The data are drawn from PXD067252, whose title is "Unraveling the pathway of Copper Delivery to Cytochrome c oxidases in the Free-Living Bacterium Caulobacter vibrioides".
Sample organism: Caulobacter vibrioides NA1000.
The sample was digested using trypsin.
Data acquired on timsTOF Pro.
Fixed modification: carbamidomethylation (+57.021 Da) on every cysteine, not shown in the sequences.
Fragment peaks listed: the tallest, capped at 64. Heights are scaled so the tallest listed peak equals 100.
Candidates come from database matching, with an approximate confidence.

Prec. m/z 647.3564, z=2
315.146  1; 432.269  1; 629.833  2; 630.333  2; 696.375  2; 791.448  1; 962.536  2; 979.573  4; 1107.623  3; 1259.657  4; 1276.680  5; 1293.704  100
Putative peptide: WQGLLTYTRR (confidence 90%)
Chemical formula: C59H92N18O15
Backbone bonds with an ion: 4 of 9
Protein's organism: Caulobacter vibrioides
Measured neutral mass: 1292.698 Da
Order not shown by the fragments: G3-L5, T6-Y7, T8-R10
Peak assignments:
  432.269 y3
  696.375 y5
  979.573 y8
  1107.623 y9
  315.146 b2
  791.448 y6-H2O
  962.536 y8-NH3
  1293.704 prec